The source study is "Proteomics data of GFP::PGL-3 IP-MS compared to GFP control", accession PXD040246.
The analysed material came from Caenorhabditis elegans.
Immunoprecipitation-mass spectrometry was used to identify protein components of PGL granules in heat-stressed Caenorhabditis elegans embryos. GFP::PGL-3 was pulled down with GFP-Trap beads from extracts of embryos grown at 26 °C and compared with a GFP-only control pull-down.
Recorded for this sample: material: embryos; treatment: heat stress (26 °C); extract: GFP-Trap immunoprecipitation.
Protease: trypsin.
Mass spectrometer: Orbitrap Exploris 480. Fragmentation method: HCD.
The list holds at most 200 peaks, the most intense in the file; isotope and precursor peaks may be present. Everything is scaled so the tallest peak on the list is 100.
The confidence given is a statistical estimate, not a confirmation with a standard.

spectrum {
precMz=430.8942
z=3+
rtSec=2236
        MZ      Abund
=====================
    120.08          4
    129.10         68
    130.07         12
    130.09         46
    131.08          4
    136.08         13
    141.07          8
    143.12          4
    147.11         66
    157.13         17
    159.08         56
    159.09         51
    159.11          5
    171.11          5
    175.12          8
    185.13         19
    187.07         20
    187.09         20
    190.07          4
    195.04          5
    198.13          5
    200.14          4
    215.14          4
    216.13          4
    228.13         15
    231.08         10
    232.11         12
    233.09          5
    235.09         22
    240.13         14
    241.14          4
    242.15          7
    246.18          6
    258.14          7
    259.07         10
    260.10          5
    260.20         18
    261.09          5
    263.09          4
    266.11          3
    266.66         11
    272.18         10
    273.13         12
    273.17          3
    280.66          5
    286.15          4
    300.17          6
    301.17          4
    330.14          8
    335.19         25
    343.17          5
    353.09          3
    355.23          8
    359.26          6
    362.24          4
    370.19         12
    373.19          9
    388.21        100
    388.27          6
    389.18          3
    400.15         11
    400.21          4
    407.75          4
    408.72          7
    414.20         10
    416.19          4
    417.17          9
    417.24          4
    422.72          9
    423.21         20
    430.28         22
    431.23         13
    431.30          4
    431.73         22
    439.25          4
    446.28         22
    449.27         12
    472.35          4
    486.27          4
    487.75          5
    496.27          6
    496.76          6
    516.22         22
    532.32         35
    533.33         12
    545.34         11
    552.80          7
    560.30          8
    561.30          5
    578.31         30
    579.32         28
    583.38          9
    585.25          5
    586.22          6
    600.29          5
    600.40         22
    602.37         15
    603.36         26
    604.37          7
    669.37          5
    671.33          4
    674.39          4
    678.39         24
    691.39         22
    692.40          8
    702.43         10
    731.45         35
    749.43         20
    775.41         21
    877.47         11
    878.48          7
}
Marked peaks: 129.10 y_1-18, 130.09 y_1-17, 147.11 y_1, 159.08 a_2, 159.09 W immonium, 187.07 b_2, 216.13 y_4-18^2, 280.66 y_5-18^2, 362.24 y_3, 414.20 b_4, 439.25 y_7^2, 449.27 y_4, 487.75 y_8-17^2, 496.27 y_8^2, 496.76 y_8^2+i, 552.80 y_9^2, 560.30 y_5-18, 561.30 y_5-18+i, 578.31 y_5, 691.39 y_6, 692.40 y_6+i, 877.47 y_7, 878.48 y_7+i
Suggested sequence: DALNWIESSKK
Match confidence: 99%
Lower-ranked matches: none
Modified residues: none
Calculated mass: 1289.6616 Da
Precursor mass error: -0.6 ppm
Explained intensity: 31%
From protein: Cns1/TTC4 wheel domain-containing protein (ttc-4, Q09974)
Residues: 185-195
Precursor neutral mass: 1289.661 Da
Residues whose order the peaks leave open: D1-A2, S9-K10